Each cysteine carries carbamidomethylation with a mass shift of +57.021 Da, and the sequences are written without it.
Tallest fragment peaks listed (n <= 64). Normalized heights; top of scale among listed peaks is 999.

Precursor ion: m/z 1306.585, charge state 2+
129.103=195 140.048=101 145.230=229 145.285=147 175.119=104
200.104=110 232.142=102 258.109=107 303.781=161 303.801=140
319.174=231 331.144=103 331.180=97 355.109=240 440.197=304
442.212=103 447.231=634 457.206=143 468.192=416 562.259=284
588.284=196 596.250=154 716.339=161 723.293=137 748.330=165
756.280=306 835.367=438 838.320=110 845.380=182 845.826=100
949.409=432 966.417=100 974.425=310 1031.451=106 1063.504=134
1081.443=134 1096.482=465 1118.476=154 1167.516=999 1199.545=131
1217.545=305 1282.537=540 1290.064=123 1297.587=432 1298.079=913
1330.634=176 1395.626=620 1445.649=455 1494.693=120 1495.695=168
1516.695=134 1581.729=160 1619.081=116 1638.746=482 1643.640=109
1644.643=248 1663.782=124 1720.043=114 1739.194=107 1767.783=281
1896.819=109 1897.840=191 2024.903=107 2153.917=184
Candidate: KMAQEQEEGSVLDAFNSWDQSGR
ID confidence: 90%
Calculated monoisotopic mass: 2611.1609 Da; Matched intensity: 73%; Cleavages seen: 20 of 22; Protein: Calmodulin-like protein 12 (LOC116305655, A0A6P8IVY0); Location: 78-100; Order taken from the database: K1-A3
Peaks accounted for: {"175.12": "y1+", "200.10": "AQ internal", "232.14": "y2+", "258.11": "QE internal", "319.17": "y3+", "331.14": "MAQ internal", "331.18": "b3+", "442.21": "b4-NH3+", "447.23": "y4+", "457.21": "AQEQ internal", "562.26": "y5+", "588.28": "b5+", "716.34": "b6+", "748.33": "y6+", "835.37": "y7+", "845.38": "b7+", "949.41": "y8+", "974.43": "b8+", "1031.45": "b9+", "1096.48": "y9+", "1118.48": "b10+", "1167.52": "y10+", "1199.55": "b11-H2O+", "1217.55": "b11+", "1282.54": "y11+", "1297.59": "prec-H2O++", "1298.08": "prec-NH3++", "1330.63": "b12+", "1395.63": "y12+", "1445.65": "b13+", "1494.69": "y13+", "1495.70": "y13+ isotope", "1516.70": "b14+", "1581.73": "y14+", "1638.75": "y15+", "1663.78": "b15+", "1767.78": "y16+", "1896.82": "y17+", "2024.90": "y18+", "2153.92": "y19+"}

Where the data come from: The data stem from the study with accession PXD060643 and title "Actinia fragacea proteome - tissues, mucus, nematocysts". Organism: Actinia fragacea. Recorded for this sample: extract: SDT buffer protein extract, trypsin digest. Enzyme: trypsin. MS instrument: Q Exactive HF | fragmentation: HCD.